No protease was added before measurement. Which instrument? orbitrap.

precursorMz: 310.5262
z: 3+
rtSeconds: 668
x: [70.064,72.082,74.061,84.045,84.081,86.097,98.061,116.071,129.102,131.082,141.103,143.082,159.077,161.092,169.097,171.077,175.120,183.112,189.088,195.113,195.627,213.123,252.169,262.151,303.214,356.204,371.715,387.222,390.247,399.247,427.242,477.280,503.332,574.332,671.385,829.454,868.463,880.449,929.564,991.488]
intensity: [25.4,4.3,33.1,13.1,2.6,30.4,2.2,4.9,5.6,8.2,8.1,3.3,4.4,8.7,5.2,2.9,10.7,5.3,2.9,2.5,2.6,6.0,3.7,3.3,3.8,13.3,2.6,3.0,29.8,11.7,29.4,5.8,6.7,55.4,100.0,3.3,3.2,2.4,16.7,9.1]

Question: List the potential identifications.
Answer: RAAGALSKR
Conf.: 99%

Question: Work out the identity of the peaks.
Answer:
- 175.120: y1
- 303.214: y2
- 390.247: y3
- 195.627: y3^2
- 503.332: y4
- 252.169: y4^2
- 356.204: b4
- 427.242: b5
- 262.151: b6-NH3^2
- 399.247: a5
- 929.564: precursor
- 84.081: imm K-NH3
- 86.097: imm L/I
Another precursor seems to contribute: TSAPPSKSR/3 at m/z 310.84, with b2 189.088, y4 477.280, y5 574.332, y6 671.385, y8 829.454